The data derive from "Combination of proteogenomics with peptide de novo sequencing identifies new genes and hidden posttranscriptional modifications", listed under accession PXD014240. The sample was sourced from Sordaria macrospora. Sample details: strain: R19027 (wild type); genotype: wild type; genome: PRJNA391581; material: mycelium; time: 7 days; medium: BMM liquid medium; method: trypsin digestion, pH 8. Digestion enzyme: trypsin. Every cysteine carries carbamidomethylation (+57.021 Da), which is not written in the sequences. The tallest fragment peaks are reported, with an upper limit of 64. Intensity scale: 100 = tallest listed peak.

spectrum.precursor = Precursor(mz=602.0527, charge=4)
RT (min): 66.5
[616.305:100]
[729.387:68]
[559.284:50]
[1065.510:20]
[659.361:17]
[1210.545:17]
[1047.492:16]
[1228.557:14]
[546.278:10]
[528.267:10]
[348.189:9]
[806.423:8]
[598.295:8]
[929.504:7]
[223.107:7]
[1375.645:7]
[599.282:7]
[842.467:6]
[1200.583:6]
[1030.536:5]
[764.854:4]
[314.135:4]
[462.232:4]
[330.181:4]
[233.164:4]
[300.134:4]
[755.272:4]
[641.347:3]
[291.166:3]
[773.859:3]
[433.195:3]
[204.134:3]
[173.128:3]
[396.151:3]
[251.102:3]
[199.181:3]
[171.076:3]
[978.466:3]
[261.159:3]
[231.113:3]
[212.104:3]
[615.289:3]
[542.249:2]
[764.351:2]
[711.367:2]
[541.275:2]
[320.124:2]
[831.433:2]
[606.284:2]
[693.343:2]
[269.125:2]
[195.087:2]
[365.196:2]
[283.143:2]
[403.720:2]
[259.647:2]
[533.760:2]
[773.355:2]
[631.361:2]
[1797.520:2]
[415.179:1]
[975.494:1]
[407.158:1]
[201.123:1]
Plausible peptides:
  GHHTLLFGDSYFTSIIGPNGSGK (prob. 99%)
Modified residues: none; Formula: C109H161N29O33; Matched intensity: 91%; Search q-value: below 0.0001; Taxon: Sordaria macrospora; Residues the ladder does not order: G1-H2, H3-T4, G8-D9, G22-K23
Peaks accounted for:
173.128: int. SI-CO
195.087: b2
201.123: int. SI
204.134: y2
212.104: int. PN
223.107: y5-NH3++
233.164: int. LF-CO
251.102: int. SY
261.159: int. LF
269.125: int. GPN
291.166: y3
314.135: b3-H2O
320.124: int. FGD
330.181: b6++
348.189: y4
365.196: y8++
403.720: b7++
407.158: int. FGDS
415.179: b4-H2O
433.195: b4
462.232: y5
528.267: b5-H2O
541.275: y6-H2O
542.249: y6-NH3
546.278: b5
559.284: y6
598.295: y7-H2O
599.282: y7-NH3
616.305: y7
641.347: b6-H2O
659.361: b6
711.367: y8-H2O
729.387: y8
773.355: b14-H2O++
806.423: b7
842.467: y9
929.504: y10
978.466: b9
1030.536: y11
1047.492: b10-H2O
1065.510: b10
1200.583: a11
1210.545: b11-H2O
1228.557: b11
1375.645: b12